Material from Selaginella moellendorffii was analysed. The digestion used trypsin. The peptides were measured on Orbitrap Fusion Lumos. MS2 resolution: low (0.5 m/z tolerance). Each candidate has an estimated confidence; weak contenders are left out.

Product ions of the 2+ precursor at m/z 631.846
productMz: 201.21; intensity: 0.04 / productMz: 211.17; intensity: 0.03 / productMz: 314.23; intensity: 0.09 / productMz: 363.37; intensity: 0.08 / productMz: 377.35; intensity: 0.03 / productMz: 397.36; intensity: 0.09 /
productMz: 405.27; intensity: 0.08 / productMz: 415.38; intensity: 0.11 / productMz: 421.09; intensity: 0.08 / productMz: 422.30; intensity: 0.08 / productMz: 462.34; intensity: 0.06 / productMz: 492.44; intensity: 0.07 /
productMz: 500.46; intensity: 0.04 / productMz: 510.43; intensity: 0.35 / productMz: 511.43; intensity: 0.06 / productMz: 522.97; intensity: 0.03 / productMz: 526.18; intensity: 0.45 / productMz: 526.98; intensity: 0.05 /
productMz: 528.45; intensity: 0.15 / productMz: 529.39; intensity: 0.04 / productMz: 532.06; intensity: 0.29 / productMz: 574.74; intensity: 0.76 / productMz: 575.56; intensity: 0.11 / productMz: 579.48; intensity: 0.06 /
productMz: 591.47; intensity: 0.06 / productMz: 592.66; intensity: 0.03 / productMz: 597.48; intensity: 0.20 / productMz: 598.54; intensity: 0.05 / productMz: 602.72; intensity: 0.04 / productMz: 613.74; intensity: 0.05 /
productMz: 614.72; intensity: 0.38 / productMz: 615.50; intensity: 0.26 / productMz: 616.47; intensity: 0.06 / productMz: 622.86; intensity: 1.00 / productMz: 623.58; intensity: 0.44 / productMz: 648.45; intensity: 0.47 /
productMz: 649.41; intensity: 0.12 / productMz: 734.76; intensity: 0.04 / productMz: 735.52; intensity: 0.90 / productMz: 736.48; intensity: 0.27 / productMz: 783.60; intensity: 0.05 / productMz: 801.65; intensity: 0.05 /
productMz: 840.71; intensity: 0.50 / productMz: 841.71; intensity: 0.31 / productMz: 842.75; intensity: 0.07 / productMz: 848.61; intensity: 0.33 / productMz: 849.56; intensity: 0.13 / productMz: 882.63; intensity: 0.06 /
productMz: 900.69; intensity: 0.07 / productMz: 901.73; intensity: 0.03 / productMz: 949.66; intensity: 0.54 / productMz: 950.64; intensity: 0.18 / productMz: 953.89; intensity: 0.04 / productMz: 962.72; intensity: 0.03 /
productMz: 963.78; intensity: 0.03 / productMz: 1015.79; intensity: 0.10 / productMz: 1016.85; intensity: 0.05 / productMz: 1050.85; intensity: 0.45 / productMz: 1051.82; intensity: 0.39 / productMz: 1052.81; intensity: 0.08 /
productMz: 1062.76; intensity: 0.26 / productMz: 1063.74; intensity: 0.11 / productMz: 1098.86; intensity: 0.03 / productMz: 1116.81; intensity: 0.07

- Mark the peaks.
  201.21: b2, 314.23: b3, 363.37: y3, 397.36: b4-H2O, 415.38: b4, 462.34: y4, 500.46: a5, 510.43: b5-H2O, 528.45: b5, 529.39: b5 M+1, 532.06: y10^2, 591.47: y5, 592.66: y5 M+1, 597.48: b6-H2O, 622.86: precursor-H2O^2, 648.45: y6, 649.41: y6 M+1, 735.52: y7, 736.48: y7 M+1, 783.60: b8-H2O, 801.65: b8, 848.61: y8, 849.56: y8 M+1, 882.63: b9-H2O, 900.69: b9, 901.73: b9 M+1, 949.66: y9, 950.64: y9 M+1, 1015.79: b10, 1016.85: b10 M+1, 1062.76: y10, 1063.74: y10 M+1, 1098.86: b11-H2O, 1116.81: b11

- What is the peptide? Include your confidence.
  SLLTISGEVDTK
Posterior probability: 99%

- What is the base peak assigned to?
  m/z: 622.86 | Ion: precursor-H2O^2 | Description: the whole peptide after loss of water

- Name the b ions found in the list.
  b2, b3, b4, b5, b8, b9, b10 and b11.